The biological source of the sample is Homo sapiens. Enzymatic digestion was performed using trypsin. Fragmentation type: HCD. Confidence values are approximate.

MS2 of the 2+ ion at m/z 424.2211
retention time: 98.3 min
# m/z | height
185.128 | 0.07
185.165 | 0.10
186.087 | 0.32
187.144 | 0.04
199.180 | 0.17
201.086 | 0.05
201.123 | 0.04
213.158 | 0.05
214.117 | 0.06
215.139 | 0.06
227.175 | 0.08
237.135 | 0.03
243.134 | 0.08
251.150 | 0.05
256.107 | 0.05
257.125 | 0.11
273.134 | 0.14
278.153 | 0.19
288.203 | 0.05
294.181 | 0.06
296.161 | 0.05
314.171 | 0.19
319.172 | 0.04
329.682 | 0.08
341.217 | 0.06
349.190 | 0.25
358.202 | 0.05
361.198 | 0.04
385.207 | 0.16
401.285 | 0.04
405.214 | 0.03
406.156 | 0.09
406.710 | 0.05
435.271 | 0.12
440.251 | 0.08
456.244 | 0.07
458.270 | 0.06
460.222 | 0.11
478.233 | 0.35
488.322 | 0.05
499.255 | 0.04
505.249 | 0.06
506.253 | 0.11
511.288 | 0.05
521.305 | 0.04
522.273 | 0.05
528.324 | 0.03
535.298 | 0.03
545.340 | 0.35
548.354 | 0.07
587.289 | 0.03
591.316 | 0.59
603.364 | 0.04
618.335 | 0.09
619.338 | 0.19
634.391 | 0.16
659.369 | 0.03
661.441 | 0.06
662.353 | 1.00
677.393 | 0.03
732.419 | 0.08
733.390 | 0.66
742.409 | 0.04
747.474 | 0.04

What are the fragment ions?
185.128 int AL; 186.087 b2; 201.086 int EA; 215.139 int LE-CO; 243.134 int LE; 257.125 b3; 278.153 y2; 296.161 y5²⁺; 314.171 int ALE; 349.190 y3; 385.207 int AALE; 460.222 y4-H2O; 478.233 y4; 499.255 b5; 591.316 y5; 662.353 y6; 733.390 y7

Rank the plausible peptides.
[Carbamyl]-AAALEAMK, probability 99%

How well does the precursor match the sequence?
A theoretical m/z of 424.2207 puts the error at +0.8 ppm.

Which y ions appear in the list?
y2, y3, y4, y5, y6 and y7.

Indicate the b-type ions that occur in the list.
b2, b3 and b5.